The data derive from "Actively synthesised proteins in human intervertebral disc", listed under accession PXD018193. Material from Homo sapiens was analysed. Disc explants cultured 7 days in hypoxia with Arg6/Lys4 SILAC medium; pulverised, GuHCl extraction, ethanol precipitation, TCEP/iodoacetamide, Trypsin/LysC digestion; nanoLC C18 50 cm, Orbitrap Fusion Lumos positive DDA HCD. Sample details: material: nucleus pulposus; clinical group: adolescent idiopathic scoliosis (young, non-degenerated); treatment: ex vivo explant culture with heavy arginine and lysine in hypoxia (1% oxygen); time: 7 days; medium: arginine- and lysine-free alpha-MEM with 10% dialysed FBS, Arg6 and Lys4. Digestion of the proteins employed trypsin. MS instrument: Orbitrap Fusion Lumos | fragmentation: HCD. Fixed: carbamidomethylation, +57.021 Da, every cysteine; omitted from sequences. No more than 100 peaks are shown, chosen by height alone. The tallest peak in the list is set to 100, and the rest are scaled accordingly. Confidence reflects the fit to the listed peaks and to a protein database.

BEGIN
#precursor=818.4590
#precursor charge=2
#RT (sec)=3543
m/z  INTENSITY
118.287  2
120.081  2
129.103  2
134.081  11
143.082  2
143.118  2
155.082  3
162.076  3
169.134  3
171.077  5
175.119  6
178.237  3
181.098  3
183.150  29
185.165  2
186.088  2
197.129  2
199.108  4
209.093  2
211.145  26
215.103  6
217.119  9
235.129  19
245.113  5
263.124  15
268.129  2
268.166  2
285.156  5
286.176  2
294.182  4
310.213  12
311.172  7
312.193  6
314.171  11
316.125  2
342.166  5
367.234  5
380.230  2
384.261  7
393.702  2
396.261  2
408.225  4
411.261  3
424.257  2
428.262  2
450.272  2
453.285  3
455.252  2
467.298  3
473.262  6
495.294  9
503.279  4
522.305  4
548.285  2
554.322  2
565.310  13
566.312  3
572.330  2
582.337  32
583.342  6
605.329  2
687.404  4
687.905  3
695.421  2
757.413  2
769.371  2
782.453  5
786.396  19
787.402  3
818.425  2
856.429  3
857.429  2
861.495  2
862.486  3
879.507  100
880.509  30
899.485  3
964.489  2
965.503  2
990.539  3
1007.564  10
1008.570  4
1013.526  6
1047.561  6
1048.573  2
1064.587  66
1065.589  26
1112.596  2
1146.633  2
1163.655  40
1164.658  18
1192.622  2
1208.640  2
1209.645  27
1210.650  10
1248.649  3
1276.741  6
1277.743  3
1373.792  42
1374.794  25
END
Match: VDVIPVNLPGEHGQR[Label:13C(6)]
Confidence in the match: likely, 75%
Alternative assignments: none of these (long shot, 25%)
Identified fragments: y4 at 503.28, y7 at 786.40, y7(2+) at 393.70, y8 at 899.49, y9 at 1013.53, y10 at 1112.60, y11 at 1209.65, y11(2+) at 605.33, b2 at 215.10, b3 at 314.17, y7-NH3 at 769.37, y10-NH3(2+) at 548.29, y11-NH3 at 1192.62, a3 at 286.18, y7 13C at 787.40, y11 13C at 1210.65